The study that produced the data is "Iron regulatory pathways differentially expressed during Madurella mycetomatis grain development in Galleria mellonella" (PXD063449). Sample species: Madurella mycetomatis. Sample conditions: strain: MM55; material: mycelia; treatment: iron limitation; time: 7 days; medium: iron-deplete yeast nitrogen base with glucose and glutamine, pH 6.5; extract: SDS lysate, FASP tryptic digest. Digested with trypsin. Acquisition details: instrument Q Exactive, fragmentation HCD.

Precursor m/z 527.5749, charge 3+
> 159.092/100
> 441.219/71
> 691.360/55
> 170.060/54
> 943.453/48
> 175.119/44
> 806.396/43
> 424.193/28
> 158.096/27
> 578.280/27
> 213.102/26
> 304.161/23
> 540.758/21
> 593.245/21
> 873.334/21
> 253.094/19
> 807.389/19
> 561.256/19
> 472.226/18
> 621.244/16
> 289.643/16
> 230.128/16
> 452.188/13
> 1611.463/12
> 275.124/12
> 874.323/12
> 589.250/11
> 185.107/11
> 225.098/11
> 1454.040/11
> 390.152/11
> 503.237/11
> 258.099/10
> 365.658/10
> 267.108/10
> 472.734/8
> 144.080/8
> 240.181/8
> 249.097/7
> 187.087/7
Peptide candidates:
1. WAGADHHDLHHER: high
PTMs: none; Formula: C68H93N25O20; Monoisotopic mass: 1579.7029 Da; Mass error: +0.0 ppm; Backbone bonds with an ion: 8 of 12; Taxon: Madurella mycetomatis; Observed mass: 1579.703 Da; Specificity: one end was not made by the enzyme
Assigned peaks: 159.092 = immonium W, 441.219 = y3, 691.360 = y5, 943.453 = y7, 175.119 = y1, 806.396 = y6, 424.193 = y3-NH3, 578.280 = y4, 304.161 = y2, 540.758 = y8++, 253.094 = int. DH, 561.256 = y4-NH3, 472.226 = y7++, 289.643 = y4++, 230.128 = a2, 275.124 = int. HH, 225.098 = int. DH-CO, 390.152 = int. DHH, 503.237 = int. HHDL, 267.108 = int. HE, 249.097 = int. HE-H2O